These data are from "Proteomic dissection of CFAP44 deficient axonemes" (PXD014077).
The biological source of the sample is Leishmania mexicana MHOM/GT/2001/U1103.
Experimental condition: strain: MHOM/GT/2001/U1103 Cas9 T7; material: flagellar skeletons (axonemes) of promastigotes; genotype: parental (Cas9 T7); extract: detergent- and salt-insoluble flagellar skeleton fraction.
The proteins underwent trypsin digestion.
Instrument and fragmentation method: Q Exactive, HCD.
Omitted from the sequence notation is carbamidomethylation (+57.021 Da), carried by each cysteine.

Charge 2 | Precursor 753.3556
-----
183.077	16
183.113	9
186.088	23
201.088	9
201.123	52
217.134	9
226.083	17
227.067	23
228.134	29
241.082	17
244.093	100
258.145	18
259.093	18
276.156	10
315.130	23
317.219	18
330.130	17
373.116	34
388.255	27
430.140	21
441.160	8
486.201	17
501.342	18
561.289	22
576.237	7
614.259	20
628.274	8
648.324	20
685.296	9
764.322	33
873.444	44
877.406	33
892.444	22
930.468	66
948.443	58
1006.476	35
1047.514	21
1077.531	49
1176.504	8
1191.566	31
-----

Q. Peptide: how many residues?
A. The peptide is 14 residues long.

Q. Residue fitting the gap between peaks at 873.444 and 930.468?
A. The gap amounts to 57.024; the matching residue is glycine (G) at residue mass 57.021.

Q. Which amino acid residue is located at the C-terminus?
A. Lysine, symbol K.

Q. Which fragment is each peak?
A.
317.22,y(3)
388.26,y(4)
501.34,y(5)
873.44,y(8)
930.47,y(9)
1077.53,y(10)
1191.57,y(11)
244.09,b(2)
315.13,b(3)
576.24,b(5)
226.08,b(2)-H2O
227.07,b(2)-NH3
186.09,internal AN
373.12,internal PCD
430.14,internal GPCD
486.20,internal PCDL
628.27,internal PCDLAA

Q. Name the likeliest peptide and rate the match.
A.
- DQANFGPCDLAAVK: high
Further peaks fit a co-eluting peptide: EAEEVALAEEMER (2+, m/z 753.34): b(2) 201.09, b(3) 330.13, y(6) 764.32, y(7) 877.41, y(8) 948.44, y(9) 1047.51